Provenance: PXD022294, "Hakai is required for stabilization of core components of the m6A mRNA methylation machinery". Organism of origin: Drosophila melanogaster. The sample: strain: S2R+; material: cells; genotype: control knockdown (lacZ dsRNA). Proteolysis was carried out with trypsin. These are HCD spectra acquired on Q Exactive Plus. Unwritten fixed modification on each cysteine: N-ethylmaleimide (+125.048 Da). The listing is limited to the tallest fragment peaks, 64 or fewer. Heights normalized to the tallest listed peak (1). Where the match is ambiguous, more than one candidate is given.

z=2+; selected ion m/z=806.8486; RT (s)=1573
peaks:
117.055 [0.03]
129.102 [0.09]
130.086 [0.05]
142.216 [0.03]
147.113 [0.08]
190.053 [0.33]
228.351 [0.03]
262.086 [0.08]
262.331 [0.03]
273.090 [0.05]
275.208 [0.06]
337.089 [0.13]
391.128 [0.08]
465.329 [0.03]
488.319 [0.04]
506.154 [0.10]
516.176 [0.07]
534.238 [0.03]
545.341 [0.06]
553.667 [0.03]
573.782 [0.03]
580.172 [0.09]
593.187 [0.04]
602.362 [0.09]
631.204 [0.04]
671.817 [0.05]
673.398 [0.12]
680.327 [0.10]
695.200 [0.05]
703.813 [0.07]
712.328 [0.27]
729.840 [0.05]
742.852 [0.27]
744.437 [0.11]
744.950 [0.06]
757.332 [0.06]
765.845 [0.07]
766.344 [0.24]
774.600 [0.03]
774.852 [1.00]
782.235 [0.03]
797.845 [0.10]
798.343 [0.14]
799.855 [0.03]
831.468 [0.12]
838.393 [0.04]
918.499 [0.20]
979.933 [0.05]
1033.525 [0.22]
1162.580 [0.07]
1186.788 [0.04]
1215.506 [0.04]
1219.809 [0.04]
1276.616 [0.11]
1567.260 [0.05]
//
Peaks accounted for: {"precursor-CH4SO²⁺": 774.852, "b1": 190.053, "y15²⁺": 712.328, "y12": 1033.525, "y11": 918.499, "precursor-NH3²⁺": 798.343, "b2": 337.089, "y10": 831.468, "y8": 673.398, "y14": 1276.616, "y9": 744.437, "y15-CH4SO²⁺": 680.327, "precursor-H2O²⁺": 797.845, "int. M[+15.9949]NED": 506.154, "b4": 580.172, "y1-H2O": 129.102, "y7": 602.362, "y1": 147.113, "int. M[+15.9949]N": 262.086, "int. M[+15.9949]NE": 391.128, "b4-CH4SO": 516.176, "y13": 1162.580, "y15-NH3²⁺": 703.813, "y2": 275.208, "y6": 545.341, "y1-NH3": 130.086, "b5": 695.200, "b2-CH4SO": 273.090, "b5-CH4SO": 631.204, "y5": 488.319, "b6": 782.235}
First choice: [+42.0106]-M[+15.9949]M[+15.9949]NEDSSAAGGGGVKK
Reliability: very strong, 99%
Modifications: acetylation on the N-terminus, oxidation on M1 and oxidation on M2; Elemental formula: C62H105N19O27S2; Theoretical neutral mass: 1611.6869 Da; Error: -2.6 ppm; Bond coverage: 13 of 15; Protein: Uncharacterized protein, isoform C (Rer1, A0A140SRF8); Position in protein: 1-16; Precursor neutral mass: 1611.683 Da; Order not fixed by the main ion series: G12-V14